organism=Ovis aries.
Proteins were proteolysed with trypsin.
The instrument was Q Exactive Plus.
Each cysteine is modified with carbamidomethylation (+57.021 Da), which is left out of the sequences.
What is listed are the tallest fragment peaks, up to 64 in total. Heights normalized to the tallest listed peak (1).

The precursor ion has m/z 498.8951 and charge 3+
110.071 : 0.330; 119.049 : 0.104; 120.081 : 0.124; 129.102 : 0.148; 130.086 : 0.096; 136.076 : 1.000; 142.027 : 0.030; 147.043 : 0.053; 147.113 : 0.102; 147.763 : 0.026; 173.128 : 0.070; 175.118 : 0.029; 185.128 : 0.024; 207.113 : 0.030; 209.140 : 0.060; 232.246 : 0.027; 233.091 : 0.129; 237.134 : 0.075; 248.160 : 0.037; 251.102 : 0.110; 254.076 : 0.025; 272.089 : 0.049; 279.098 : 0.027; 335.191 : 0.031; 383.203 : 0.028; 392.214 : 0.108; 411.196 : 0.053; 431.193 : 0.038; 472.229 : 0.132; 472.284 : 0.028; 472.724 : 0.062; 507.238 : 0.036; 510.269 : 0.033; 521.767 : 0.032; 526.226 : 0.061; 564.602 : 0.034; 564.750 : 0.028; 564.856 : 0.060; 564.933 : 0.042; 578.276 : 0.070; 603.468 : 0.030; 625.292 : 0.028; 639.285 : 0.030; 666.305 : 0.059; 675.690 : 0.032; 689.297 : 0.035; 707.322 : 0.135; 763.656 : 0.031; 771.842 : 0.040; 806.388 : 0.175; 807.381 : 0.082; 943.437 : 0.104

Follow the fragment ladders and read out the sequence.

Precursor m/z 498.8951, charge 3+, neutral mass 1493.663 Da.

Reading the y ions from the C-terminus, with water plus a proton (19.018) as the start:
y1 147.113: +128.095 = K
y2 248.160: +101.047 = T
y3 335.191: +87.031 = S
y4 392.214: +57.023 = G
y5 507.238: +115.024 = D
y6 578.276: +71.038 = A
y7 707.322: +129.046 = E
y8 806.388: +99.066 = V
y9 943.437: +137.049 = H
Between the last y ion and the whole peptide (MH+): 551.23 = a gap, not read here

b ladder (N-terminus first), start = proton (1.007):
b2 279.098: +278.091 = a gap that fits D + Y, or F + M, or M + M(+15.99) (order open)
b? 689.297: +410.199 = a gap, not read here

Given the precursor mass, the b ion at 279.098 and the y ion at 943.437 break bonds that are 273.14 apart: a gap, not read here

Together the steps give <gap 278.091><gap 273.14>HVEADGSTK, with each open stretch written as its mass.

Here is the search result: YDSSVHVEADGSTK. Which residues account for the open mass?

278.091: YD, 278.090 by calculation
273.14: SSV, 273.132 by calculation
The whole peptide comes to 1493.663 Da, against 1493.663 measured.

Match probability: 99%
Labelled peaks: [(147.113, "y1"), (248.160, "y2"), (335.191, "y3"), (392.214, "y4"), (507.238, "y5"), (578.276, "y6"), (707.322, "y7"), (806.388, "y8"), (943.437, "y9"), (472.229, "y9^2"), (521.767, "y10^2"), (666.305, "y13^2"), (279.098, "b2"), (689.297, "b6"), (129.102, "y1-18"), (130.086, "y1-17"), (251.102, "a2"), (209.140, "int VH-28"), (237.134, "int VH"), (411.196, "int SSVH"), (110.071, "Imm-H"), (136.076, "Imm-Y")]